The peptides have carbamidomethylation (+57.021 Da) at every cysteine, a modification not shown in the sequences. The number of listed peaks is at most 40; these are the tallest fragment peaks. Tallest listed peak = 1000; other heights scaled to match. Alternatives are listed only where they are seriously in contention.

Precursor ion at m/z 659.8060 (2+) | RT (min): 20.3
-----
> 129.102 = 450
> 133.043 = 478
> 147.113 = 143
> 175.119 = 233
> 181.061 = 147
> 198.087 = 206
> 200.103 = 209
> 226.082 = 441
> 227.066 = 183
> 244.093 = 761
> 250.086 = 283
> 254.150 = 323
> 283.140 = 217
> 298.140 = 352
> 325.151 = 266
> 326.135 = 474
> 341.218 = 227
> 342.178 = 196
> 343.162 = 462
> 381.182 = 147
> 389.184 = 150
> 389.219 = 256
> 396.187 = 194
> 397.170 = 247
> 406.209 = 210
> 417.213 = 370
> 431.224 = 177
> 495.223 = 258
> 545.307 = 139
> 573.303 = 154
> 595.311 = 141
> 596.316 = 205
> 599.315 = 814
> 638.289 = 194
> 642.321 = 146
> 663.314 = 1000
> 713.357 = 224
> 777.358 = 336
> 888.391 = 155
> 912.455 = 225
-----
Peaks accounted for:
ion	m/z
y1-H2O	129.102
y1	147.113
internal AQ	200.103
b2-H2O	226.082
b2-NH3	227.066
b2	244.093
internal NPA	283.140
b3-H2O	325.151
b3-NH3	326.135
b3	343.162
y3	381.182
y7 2+	389.184
b4-H2O	396.187
b4-NH3	397.170
y4-CH4SO	431.224
y4	495.223
y6-CH4SO	599.315
b6-H2O	638.289
y6	663.314
y7-CH4SO	713.357
y7	777.358
y8-NH3	888.391
y9-CH4SO	912.455
Plausible peptides:
1) QDVAQNPANM[Oxidation]SK, probability 99%
Modified residues: oxidation on M10; Theoretical neutral mass: 1317.5983 Da; Mass error: -0.7 ppm; Share of listed intensity explained: 66%; Backbone bonds with an ion: 7 of 11; Measured neutral mass: 1317.597 Da; Residues the ladder does not order: Q1-D2, A4-Q5, P7-A8, M10-S11

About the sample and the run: The analysed material came from Homo sapiens. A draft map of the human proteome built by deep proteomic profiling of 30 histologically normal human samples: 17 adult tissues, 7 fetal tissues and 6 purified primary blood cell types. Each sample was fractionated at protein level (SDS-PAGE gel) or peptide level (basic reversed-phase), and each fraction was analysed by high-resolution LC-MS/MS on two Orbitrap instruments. Sample conditions: clinical group: histologically normal; time: fetal; material: liver; extract: basic reversed-phase peptide fractionation; method: basic reversed-phase fractionation, LTQ Orbitrap Elite; fraction: 04. MS/MS fragmentation: HCD.